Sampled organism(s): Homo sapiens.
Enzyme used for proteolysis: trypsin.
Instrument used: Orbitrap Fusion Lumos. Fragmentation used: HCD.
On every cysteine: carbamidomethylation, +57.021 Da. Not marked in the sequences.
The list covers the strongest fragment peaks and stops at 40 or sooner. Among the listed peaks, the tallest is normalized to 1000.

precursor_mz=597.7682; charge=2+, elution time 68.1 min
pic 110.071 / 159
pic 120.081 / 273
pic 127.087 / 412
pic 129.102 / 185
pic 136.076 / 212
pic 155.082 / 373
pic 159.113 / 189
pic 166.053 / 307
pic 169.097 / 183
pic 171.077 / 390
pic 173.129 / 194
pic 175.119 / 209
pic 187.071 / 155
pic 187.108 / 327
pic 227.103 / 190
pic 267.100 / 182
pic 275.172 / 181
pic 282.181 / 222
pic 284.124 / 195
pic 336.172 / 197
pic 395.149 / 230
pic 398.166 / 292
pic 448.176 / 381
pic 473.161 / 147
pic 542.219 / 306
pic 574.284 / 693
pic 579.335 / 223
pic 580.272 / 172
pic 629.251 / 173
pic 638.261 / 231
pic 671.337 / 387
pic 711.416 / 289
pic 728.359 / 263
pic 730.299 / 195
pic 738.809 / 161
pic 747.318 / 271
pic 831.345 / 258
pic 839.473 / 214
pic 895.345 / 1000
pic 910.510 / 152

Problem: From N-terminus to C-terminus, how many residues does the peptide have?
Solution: It contains 10 residues.

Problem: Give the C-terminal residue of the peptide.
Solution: Methionine [M].

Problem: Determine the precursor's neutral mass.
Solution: Mass (neutral) 1193.522 Da, computed as (m/z − 1.00728) × 2.

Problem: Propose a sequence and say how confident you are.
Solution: VSLPCHFSTM(+15.99)
P(correct): 99%

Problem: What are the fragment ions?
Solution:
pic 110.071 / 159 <H immonium>
pic 120.081 / 273 <F immonium>
pic 127.087 / 412 <?>
pic 129.102 / 185 <?>
pic 136.076 / 212 <?>
pic 155.082 / 373 <?>
pic 159.113 / 189 <a2>
pic 166.053 / 307 <y1>
pic 169.097 / 183 <b2-H2O>
pic 171.077 / 390 <?>
pic 173.129 / 194 <?>
pic 175.119 / 209 <?>
pic 187.071 / 155 <?>
pic 187.108 / 327 <b2>
pic 227.103 / 190 <?>
pic 267.100 / 182 <y2>
pic 275.172 / 181 <?>
pic 282.181 / 222 <b3-H2O>
pic 284.124 / 195 <?>
pic 336.172 / 197 <?>
pic 395.149 / 230 <int(PCH)>
pic 398.166 / 292 <?>
pic 448.176 / 381 <y7^2>
pic 473.161 / 147 <?>
pic 542.219 / 306 <int(PCHF)>
pic 574.284 / 693 <?>
pic 579.335 / 223 <?>
pic 580.272 / 172 <?>
pic 629.251 / 173 <int(PCHFS)>
pic 638.261 / 231 <y5>
pic 671.337 / 387 <?>
pic 711.416 / 289 <?>
pic 728.359 / 263 <?>
pic 730.299 / 195 <int(PCHFST)>
pic 738.809 / 161 <?>
pic 747.318 / 271 <?>
pic 831.345 / 258 <y7-CH4SO>
pic 839.473 / 214 <?>
pic 895.345 / 1000 <y7>
pic 910.510 / 152 <?>

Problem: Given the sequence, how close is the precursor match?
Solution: +0.8 ppm, based on a calculated m/z of 597.7677.